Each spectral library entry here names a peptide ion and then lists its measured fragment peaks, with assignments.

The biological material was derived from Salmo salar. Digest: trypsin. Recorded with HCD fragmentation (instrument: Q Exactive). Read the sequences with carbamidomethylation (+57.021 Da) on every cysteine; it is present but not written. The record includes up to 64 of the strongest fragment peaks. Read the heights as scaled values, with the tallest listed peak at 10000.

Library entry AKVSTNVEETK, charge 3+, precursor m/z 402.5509
(102.055 1131) Imm-E / (110.072 2798)
(120.081 357) / (129.093 342)
(129.102 10000) y1-H2O / (130.086 3340) y1-NH3
(136.076 815) / (141.102 770) b3-H2O^2
(147.113 4648) y1 / (159.113 341) internal VS-CO
(169.097 667) internal VS-H2O / (173.128 463)
(175.119 726) / (185.092 354)
(185.128 338) / (186.123 561)
(187.108 699) internal VS / (189.011 331)
(200.139 1964) b2 / (201.123 765) internal VE-CO
(203.025 329) / (209.141 641)
(212.139 500) / (218.150 341)
(221.144 344) / (223.155 372)
(226.137 320) / (229.118 499) internal VE
(230.150 1396) y2-H2O / (237.134 470)
(240.135 389) / (248.160 4802) y2
(252.133 607) / (256.166 558)
(259.093 595) internal EE / (270.144 870)
(272.955 740) / (281.197 536) b3-H2O
(288.967 342) / (289.061 718)
(289.093 709) / (289.158 518)
(289.970 561) / (290.966 2324)
(297.155 398) / (299.008 337)
(299.207 608) b3 / (320.834 674)
(328.192 1147) / (336.651 514)
(341.181 379) / (343.198 398)
(347.029 326) / (349.187 321)
(359.192 3281) y3-H2O / (361.193 355)
(377.201 792) y3 / (386.237 404) b4
(488.234 2496) y4-H2O / (506.245 2683) y4
(566.297 484) / (584.310 533)
(601.329 700) b6 / (605.313 1096) y5
Certainty: secure, 99%